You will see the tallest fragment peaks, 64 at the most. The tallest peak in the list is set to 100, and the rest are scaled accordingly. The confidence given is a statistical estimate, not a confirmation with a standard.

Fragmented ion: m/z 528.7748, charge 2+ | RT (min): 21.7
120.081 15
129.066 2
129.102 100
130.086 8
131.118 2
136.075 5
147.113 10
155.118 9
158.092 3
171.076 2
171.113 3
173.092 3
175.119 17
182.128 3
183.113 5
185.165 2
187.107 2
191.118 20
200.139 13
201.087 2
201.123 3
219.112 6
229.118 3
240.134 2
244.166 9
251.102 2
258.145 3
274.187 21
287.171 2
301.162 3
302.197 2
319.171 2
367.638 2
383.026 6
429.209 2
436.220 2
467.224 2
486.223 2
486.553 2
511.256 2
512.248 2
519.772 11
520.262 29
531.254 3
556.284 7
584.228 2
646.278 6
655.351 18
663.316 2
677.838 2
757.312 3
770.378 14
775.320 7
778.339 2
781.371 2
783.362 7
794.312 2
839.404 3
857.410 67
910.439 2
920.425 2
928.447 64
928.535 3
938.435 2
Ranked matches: {"KASDVH[Oxidation]EVR": "favoured"}
Peak assignments:
| m/z | ion |
|---|---|
| 158.092 | y1-17 |
| 175.119 | y1 |
| 182.128 | b2-18 |
| 183.113 | b2-17 |
| 200.139 | b2 |
| 201.123 | int EV-28 |
| 229.118 | int EV |
| 274.187 | y2 |
| 287.171 | b3 |
| 319.171 | y5-18^2 |
| 429.209 | y7^2 |
| 519.772 | prec-18^2 |
| 520.262 | prec-17^2 |
| 556.284 | y4 |
| 655.351 | y5 |
| 770.378 | y6 |
| 783.362 | b7 |
| 839.404 | y7-18 |
| 857.410 | y7 |
| 910.439 | y8-18 |
| 928.447 | y8 |

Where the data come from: Sample source (organism): Homo sapiens. Sample details: strain: LX-2; material: hepatic stellate cell lysate (in vitro labeling); comparison: 10 µM DP-PT probe versus 10 µM DP-PT probe plus 50 µM DP. Digest: trypsin. Fragment spectra were generated by HCD and measured on Q Exactive.